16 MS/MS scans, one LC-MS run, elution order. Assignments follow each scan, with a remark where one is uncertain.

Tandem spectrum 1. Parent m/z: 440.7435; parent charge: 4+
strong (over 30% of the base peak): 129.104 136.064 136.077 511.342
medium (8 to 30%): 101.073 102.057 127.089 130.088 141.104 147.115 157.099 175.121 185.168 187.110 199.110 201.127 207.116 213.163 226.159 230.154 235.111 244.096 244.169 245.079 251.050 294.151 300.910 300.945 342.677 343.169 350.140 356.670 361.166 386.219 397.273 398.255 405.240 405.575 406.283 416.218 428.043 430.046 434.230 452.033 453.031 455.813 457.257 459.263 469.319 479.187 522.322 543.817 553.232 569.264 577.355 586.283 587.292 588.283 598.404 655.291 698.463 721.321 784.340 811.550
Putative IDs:
#1 YADEQNEVITKPKPK, probability 99%
PTMs: none
Calculated mass: 1758.9152 Da
Cleavages seen: 10 of 14
Source protein: DUF1129 domain-containing protein (BTBSAS_60091, A0A1D2JYV6)
What each peak is: imm Q = 101.073; imm E = 102.057; y1-H2O = 129.104; y1-NH3 = 130.088; imm Y = 136.077; y1 = 147.115; a2 = 207.116; y2-H2O = 226.159; b2 = 235.111; y2 = 244.169; b3 = 350.140; y7-H2O^2 = 397.273; y7^2 = 406.283; y8^2 = 455.813; y4 = 469.319; b4 = 479.187; y10^2 = 577.355; y6 = 698.463; y7 = 811.550

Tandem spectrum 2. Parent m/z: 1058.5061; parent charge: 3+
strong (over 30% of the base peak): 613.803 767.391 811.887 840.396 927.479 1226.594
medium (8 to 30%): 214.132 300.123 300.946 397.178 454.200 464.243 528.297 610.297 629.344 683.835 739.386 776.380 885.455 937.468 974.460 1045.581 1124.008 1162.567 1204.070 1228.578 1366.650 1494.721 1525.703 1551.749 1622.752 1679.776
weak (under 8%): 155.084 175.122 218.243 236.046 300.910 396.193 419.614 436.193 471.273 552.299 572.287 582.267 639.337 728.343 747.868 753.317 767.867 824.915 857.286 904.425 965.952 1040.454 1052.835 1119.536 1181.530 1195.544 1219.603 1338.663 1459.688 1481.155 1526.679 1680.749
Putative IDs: unknown

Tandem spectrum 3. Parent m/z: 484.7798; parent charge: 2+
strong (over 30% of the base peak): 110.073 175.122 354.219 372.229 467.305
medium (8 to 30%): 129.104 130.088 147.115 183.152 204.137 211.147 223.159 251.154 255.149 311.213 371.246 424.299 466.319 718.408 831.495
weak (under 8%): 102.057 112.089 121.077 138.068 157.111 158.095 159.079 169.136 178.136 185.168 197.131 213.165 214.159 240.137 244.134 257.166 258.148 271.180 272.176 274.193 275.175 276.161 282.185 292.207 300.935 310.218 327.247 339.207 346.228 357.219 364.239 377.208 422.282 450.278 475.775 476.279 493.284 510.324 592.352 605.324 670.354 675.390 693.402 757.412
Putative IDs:
#1 HLIEVTEK, probability 99%
PTMs: none
Calculated mass: 967.5338 Da
Cleavages seen: 7 of 7
Source protein: Large ribosomal subunit protein uL30 (rpmD, A0A1D2L5G8)
What each peak is: imm E = 102.057; imm H = 110.073; y1-H2O = 129.104; y1-NH3 = 130.088; y1 = 147.115; a2 = 223.159; b2 = 251.154; y2-H2O = 258.148; y2 = 276.161; b3-H2O = 346.228; b3 = 364.239; y3 = 377.208; parent-H2O^2 = 475.775; y4 = 476.279; b4 = 493.284; b5 = 592.352; y5 = 605.324; b6-H2O = 675.390; b6 = 693.402; y6 = 718.408; y7 = 831.495

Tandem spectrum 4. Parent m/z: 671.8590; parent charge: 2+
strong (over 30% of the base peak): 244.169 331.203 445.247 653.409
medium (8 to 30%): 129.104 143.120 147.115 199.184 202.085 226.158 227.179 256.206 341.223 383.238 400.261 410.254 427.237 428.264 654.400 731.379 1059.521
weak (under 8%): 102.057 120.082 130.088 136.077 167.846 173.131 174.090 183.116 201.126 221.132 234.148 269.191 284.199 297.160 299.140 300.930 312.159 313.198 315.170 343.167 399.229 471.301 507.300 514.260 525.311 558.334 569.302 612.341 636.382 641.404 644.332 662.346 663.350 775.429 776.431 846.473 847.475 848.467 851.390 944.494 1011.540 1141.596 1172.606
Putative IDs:
#1 [Carbamidomethyl]-IIDNVGGEQNVK, probability 40%
What each peak is: imm E = 102.057; y1-H2O = 129.104; y1-NH3 = 130.088; a1 = 143.120; y1 = 147.115; a2 = 256.206; b2 = 284.199; b3 = 399.229; b5 = 612.341; parent-NH3^2 = 663.350; y7 = 731.379; y9 = 944.494; y10 = 1059.521; y11 = 1172.606

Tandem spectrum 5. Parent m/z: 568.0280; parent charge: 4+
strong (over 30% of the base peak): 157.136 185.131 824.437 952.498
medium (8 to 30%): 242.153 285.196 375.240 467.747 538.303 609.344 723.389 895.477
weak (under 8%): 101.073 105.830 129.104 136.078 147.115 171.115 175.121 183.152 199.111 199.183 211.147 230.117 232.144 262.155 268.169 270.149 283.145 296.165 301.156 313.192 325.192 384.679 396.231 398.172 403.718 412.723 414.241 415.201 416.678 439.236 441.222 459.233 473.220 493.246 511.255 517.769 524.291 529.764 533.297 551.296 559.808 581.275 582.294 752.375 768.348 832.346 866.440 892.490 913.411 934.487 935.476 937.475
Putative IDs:
#1 AIVAHC[Carbamidomethyl]EDNSLILGGSM[Oxidation]HDGR as its M+1 isotope, probability 75%
What each peak is: a2 = 157.136; y1 = 175.121; b2 = 185.131; y2 = 232.144; y8-CH4SO^2 = 384.679; y8^2 = 416.678; y9-CH4SO^2 = 441.222; y9^2 = 473.220; y10^2 = 529.764; y8-CH4SO = 768.348; y8 = 832.346

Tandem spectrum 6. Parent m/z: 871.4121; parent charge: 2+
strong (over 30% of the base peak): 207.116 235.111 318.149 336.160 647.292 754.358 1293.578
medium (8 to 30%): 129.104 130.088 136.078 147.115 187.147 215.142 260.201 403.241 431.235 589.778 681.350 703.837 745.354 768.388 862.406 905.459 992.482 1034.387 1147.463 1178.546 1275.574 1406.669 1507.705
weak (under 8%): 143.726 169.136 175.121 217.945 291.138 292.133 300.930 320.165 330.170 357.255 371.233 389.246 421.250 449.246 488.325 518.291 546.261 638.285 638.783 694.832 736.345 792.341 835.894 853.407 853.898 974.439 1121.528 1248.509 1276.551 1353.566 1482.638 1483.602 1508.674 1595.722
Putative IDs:
#1 AYTIN[Deamidated]GESHSYEELK, probability 99%
PTMs: deamidation on N5
Calculated mass: 1740.7843 Da
Cleavages seen: 13 of 14
Source protein: D-alanine--D-alanyl carrier protein ligase (dltA, A0A1D2LZF9)
What each peak is: y1-H2O = 129.104; y1-NH3 = 130.088; imm Y = 136.078; y1 = 147.115; TI-CO internal = 187.147; a2 = 207.116; TI internal = 215.142; b2 = 235.111; y2 = 260.201; b3-H2O = 318.149; TIN[Deamidated] internal = 330.170; b3 = 336.160; y3-H2O = 371.233; y3 = 389.246; a4 = 421.250; b4-H2O = 431.235; b4 = 449.246; y4 = 518.291; b5-H2O = 546.261; y10^2 = 589.778; y11-H2O^2 = 638.285; y11-NH3^2 = 638.783; y11^2 = 647.292; y5 = 681.350; y12-H2O^2 = 694.832; y12^2 = 703.837; y13-H2O^2 = 745.354; y13^2 = 754.358; y6 = 768.388; y14^2 = 835.894; parent-H2O^2 = 862.406; b9 = 974.439; y8 = 992.482; y9 = 1121.528; y10 = 1178.546; y11-H2O = 1275.574; y11-NH3 = 1276.551; y11 = 1293.578; b12 = 1353.566; y12 = 1406.669; y13 = 1507.705; b14 = 1595.722

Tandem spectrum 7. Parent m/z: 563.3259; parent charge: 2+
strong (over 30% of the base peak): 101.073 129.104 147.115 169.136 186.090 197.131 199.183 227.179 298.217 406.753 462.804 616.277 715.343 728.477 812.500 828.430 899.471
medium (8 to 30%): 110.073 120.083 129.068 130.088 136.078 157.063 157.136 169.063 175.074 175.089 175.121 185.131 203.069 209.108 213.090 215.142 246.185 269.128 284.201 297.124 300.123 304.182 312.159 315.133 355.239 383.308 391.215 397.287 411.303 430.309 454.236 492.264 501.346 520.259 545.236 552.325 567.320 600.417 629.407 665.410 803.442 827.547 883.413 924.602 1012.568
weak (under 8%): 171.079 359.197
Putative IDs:
#1 ILAIVASN[Ammonia-loss]GER, probability 70%
What each peak is: y1 = 175.121; a2 = 199.183; b2 = 227.179; AIV internal = 284.201; b3 = 298.217; AIVA internal = 355.239; a4 = 383.308; LAIV internal = 397.287; b4 = 411.303; y5 = 545.236; y6 = 616.277; y7 = 715.343; y8 = 828.430; y9 = 899.471

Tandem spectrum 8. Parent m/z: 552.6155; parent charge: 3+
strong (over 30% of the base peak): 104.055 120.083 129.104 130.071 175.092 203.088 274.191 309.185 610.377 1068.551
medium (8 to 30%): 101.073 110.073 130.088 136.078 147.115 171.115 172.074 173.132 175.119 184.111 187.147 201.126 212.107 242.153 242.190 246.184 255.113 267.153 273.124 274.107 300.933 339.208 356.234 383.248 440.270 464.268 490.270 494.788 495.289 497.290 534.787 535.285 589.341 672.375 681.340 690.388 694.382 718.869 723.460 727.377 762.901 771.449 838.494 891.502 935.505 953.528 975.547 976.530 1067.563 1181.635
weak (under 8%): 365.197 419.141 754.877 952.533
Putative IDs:
#1 MAGNTLDN[Deamidated]DILNHVK, probability 85%
#2 MAGN[Deamidated]TLDNDILNHVK, probability 5%
The fragments leave the site open.
PTMs: deamidation on N8
Calculated mass: 1654.7985 Da
Cleavages seen: 12 of 14
Source protein: Cell shape-determining protein MreB (mbl, A0A1D2JY36)
What each peak is under the best match: imm M = 104.055; imm H = 110.073; y1-H2O = 129.104; y1-NH3 = 130.088; y1 = 147.115; a2 = 175.092; b2 = 203.088; y2 = 246.184; GNT-H2O internal = 255.113; GNT internal = 273.124; LNH internal = 365.197; y3 = 383.248; LNHV internal = 464.268; y4 = 497.290; y5 = 610.377; y13-NH3^2 = 718.869; y6 = 723.460; y13^2 = 727.377; y14^2 = 762.901; y7 = 838.494; y8-H2O = 935.505; y8 = 953.528; y9 = 1068.551; y10 = 1181.635

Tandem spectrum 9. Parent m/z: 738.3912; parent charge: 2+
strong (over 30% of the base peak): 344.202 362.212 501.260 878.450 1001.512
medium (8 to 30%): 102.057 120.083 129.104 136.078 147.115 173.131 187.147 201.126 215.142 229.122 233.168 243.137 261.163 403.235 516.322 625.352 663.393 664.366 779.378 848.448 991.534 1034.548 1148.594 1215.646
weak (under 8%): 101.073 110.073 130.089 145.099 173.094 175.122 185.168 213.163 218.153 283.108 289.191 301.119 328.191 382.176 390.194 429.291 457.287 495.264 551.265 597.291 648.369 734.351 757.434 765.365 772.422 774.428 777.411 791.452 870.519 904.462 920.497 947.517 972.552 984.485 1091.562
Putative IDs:
#1 DLVNSVAEATELSK, probability 99%
PTMs: none
Calculated mass: 1474.7515 Da
Cleavages seen: 8 of 13
Source protein: HU family DNA-binding protein (hbs, A0A1D2JWY2)
What each peak is: imm E = 102.057; y1-H2O = 129.104; y1-NH3 = 130.089; y1 = 147.115; a2 = 201.126; b2 = 229.122; b3 = 328.191; y6 = 648.369; y7 = 777.411; y8 = 848.448; y9 = 947.517; y10 = 1034.548; y11 = 1148.594

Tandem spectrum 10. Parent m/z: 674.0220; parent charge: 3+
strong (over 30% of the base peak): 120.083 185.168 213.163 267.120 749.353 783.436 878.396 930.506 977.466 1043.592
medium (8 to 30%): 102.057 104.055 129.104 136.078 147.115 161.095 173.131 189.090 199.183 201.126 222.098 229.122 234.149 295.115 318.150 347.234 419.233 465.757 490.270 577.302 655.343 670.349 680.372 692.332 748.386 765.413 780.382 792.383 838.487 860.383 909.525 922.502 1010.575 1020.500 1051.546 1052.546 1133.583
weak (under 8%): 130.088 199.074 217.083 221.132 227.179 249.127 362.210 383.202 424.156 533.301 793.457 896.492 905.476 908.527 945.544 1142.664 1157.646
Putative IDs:
#1 KPDLSELFIVEGDSAGGSAK, probability 95%
PTMs: none
Calculated mass: 2019.0161 Da
Cleavages seen: 12 of 19
Source protein: DNA gyrase subunit B (gyrB, A0A1D2L125)
What each peak is: imm E = 102.057; imm F = 120.083; y1-H2O = 129.104; y1-NH3 = 130.088; y1 = 147.115; IV-CO internal = 185.168; SE-CO internal = 189.090; SE-H2O internal = 199.074; y2-NH3 = 201.126; IV internal = 213.163; SE internal = 217.083; DL internal = 229.122; y4 = 362.210; y5 = 419.233; b8^2 = 465.757; y6 = 490.270; y7 = 577.302; PDLSEL internal = 655.343; b6 = 670.349; y8 = 692.332; y9 = 749.353; b7 = 783.436; y10-H2O = 860.383; y10 = 878.396; b8 = 930.506; y11 = 977.466; b9 = 1043.592; b10 = 1142.664

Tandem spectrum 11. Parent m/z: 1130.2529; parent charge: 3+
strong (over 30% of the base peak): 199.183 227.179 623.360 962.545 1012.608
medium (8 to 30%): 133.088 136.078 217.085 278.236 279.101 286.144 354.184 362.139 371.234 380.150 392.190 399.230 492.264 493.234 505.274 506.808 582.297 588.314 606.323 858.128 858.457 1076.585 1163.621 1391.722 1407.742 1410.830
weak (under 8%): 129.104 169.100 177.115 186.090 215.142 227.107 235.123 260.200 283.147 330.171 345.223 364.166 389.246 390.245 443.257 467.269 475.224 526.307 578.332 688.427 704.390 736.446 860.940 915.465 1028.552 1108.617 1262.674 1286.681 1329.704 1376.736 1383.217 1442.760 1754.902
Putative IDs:
#1 LLYDTPAGQLDYGIITNYNVSNPEIPHEKI as its M+1 isotope, probability 85%
#2 LLYDTPAGQ[Deamidated]LDYGIITNYNVSNPEIPHEKI, probability 10%
The extra dalton could be deamidation or an isotope peak.
PTMs: none
Calculated mass: 3386.7034 Da
Cleavages seen: 14 of 29
Source protein: Monooxygenase (BTBSAS_90075, A0A1D2KYR8)
What each peak is under the best match: imm Y = 136.078; PA internal = 169.100; GQ internal = 186.090; a2 = 199.183; IT internal = 215.142; DT internal = 217.085; PE internal = 227.107; b2 = 227.179; PH internal = 235.123; y2 = 260.200; YD internal = 279.101; PAGQ internal = 354.184; YDT-H2O internal = 362.139; PHE internal = 364.166; y3-H2O = 371.234; YDT internal = 380.150; y3 = 389.246; b3 = 390.245; LYD internal = 392.190; PAGQL internal = 467.269; PHEK internal = 492.264; LYDT internal = 493.234; b4 = 505.274; y4 = 526.307; PAGQLD internal = 582.297; b5-H2O = 588.314; b5 = 606.323; y5 = 623.360; y6 = 736.446; y8 = 962.545; y9 = 1076.585; y10 = 1163.621; y12 = 1376.736; y25-NH3^2 = 1383.217; y25^2 = 1391.722; y15 = 1754.902

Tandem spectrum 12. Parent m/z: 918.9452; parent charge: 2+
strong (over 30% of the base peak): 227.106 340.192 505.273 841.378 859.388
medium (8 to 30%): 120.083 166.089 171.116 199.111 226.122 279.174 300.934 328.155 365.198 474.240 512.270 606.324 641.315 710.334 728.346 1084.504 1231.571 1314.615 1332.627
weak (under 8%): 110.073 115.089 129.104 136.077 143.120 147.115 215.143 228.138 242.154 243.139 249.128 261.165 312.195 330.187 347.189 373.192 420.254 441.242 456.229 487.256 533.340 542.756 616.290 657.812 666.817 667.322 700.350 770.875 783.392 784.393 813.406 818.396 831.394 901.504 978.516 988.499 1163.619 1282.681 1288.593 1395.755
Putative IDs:
#1 NLHFESMPQFTPELF, probability 99%
PTMs: none
Calculated mass: 1835.8553 Da
Cleavages seen: 11 of 14
Source protein: Peptide chain release factor 3 (prfC, A0A1D2K1X5)
What each peak is: imm H = 110.073; imm F = 120.083; y1 = 166.089; TP-CO internal = 171.116; TP internal = 199.111; EL-CO internal = 215.143; PQ internal = 226.122; PE internal = 227.106; b2 = 228.138; EL internal = 243.139; FT internal = 249.128; y2-H2O = 261.165; y2 = 279.174; TPE internal = 328.155; PEL internal = 340.192; b3-H2O = 347.189; b3 = 365.198; PQF internal = 373.192; TPEL internal = 441.242; PQFT internal = 474.240; y4 = 505.273; b4 = 512.270; b9^2 = 542.756; y5 = 606.324; b10^2 = 616.290; b5 = 641.315; b11-H2O^2 = 657.812; b11^2 = 666.817; b11^2 iso1 = 667.322; a6 = 700.350; b6-H2O = 710.334; b6 = 728.346; a7 = 831.394; b7-H2O = 841.378; b7 = 859.388; y8 = 978.516; b9 = 1084.504; b10 = 1231.571; b11-H2O = 1314.615; b11 = 1332.627

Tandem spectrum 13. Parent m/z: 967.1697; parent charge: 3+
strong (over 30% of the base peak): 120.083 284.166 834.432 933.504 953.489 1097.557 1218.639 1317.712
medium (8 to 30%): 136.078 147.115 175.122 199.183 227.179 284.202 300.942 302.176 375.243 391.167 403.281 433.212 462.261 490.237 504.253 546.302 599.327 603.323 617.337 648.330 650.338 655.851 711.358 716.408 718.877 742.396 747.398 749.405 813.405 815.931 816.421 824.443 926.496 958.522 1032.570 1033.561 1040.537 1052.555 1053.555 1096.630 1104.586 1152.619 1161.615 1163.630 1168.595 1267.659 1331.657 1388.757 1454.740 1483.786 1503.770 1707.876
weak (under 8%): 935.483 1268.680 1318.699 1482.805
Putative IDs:
#1 EMVTHLIEPLFSGIYAGNLYQM[Oxidation]SLR as its M+1 isotope, probability 99%
PTMs: oxidation on M22
Calculated mass: 2897.4456 Da
Cleavages seen: 14 of 24
Source protein: Coproporphyrinogen III oxidase (hemG, A0A1D2L3L6)
What each peak is: imm F = 120.083; imm Y = 136.078; y1 = 175.122; y3 = 375.243; y5 = 650.338; b11^2 = 655.851; b6 = 711.358; b13-H2O^2 = 718.877; y6-CH4SO = 749.405; y6 = 813.405; b7 = 824.443; y7 = 926.496; b8-H2O = 935.483; b8 = 953.489; y9-CH4SO = 1033.561; y8 = 1040.537; y9 = 1097.557; b10 = 1163.630; y10 = 1168.595; y11-CH4SO = 1267.659; y11 = 1331.657

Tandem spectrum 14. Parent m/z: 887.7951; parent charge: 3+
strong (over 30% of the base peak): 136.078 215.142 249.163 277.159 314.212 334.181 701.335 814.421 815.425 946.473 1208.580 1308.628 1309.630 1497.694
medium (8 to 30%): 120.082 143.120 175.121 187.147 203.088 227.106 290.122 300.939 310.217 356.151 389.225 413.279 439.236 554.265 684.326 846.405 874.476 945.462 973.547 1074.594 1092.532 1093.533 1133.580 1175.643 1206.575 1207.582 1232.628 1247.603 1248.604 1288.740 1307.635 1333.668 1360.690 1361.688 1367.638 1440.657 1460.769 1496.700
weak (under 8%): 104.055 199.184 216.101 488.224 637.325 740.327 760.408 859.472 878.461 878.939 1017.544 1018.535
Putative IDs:
#1 GLPEEVLSLINQPNYFPGYHMNK as its M+1 isotope, probability 30%
What each peak is: imm M = 104.055; imm F = 120.082; imm Y = 136.078; a2 = 143.120; y11^2 = 684.326; y7 = 846.405; b22-H2O^2 = 1248.604; y11 = 1367.638

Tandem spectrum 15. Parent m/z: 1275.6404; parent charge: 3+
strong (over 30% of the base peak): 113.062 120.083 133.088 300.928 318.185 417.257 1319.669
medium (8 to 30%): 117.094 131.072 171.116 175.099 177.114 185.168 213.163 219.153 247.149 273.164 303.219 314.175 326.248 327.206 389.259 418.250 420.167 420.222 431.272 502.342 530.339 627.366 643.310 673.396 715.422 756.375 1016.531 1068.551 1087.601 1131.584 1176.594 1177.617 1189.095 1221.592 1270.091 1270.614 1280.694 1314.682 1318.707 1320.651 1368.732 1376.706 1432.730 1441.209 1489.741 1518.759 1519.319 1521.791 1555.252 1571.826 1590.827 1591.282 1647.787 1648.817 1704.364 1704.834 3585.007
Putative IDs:
#1 AVFVINANDEIVYVEYLDEVTN[Deamidated]HPNYEAAIEAAK, probability 75%
What each peak is: imm F = 120.083; b2 = 171.116; AIE internal = 314.175; b3 = 318.185; VIN internal = 327.206; a4 = 389.259; b4 = 417.257; a5 = 502.342; b5 = 530.339; b6-NH3 = 627.366; y7 = 673.396; b7 = 715.422; y14-H2O^2 = 756.375; y11 = 1176.594; y22^2 = 1270.614; y24^2 = 1376.706; y25^2 = 1441.209; y28^2 = 1591.282; b29^2 = 1647.787; y30^2 = 1704.834

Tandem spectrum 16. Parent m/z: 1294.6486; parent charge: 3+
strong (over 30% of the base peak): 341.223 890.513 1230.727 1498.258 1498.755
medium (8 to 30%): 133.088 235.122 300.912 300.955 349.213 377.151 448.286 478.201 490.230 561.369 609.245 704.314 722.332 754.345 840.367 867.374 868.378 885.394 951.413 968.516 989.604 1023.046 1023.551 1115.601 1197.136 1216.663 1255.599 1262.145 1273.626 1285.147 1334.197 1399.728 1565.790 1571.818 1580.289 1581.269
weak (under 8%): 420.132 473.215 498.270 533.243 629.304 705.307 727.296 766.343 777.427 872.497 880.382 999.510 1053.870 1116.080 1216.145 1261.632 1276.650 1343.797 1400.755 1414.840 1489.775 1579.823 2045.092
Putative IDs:
#1 MTFNDLYPTMSWYNAPAEMQVDTEKELLIVTTK as its M+2 isotope, probability 45%
#2 MTFNDLYPTMSWYNAPAEMQ[Deamidated]VDTEKELLIVTTK as its M+1 isotope, probability 20%
#3 MTFNDLYPTMSWYN[Deamidated]APAEMQVDTEKELLIVTTK as its M+1 isotope, probability 20%
The extra dalton could be deamidation or an isotope peak.
Source protein: DUF1349 domain-containing protein (CNY62_05035, A0A1D2LBB2)
What each peak is under the best match: y3 = 349.213; y4 = 448.286; y5 = 561.369; b5 = 609.245; b6-H2O = 704.314; b6-NH3 = 705.307; b6 = 722.332; b7-H2O = 867.374; b7-NH3 = 868.378; b7 = 885.394; y18^2 = 1023.046; y18^2 iso1 = 1023.551; y20^2 = 1115.601; y21^2 = 1197.136; y26-NH3^2 = 1489.775; y26^2 = 1498.258; y26^2 iso1 = 1498.755; y27^2 = 1579.823; y18 = 2045.092

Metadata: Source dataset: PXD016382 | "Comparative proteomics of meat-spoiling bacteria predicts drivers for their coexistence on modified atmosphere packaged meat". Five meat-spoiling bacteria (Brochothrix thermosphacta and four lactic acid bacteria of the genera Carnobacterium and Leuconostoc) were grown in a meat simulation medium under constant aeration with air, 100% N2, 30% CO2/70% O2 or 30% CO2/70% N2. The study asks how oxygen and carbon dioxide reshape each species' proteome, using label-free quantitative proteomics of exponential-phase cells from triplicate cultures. Conditions of this sample: material: bacterial cells; medium: meat simulation medium; time: exponential growth phase. Proteolysis was carried out with trypsin. Data were collected with HCD fragmentation on Q Exactive HF-X.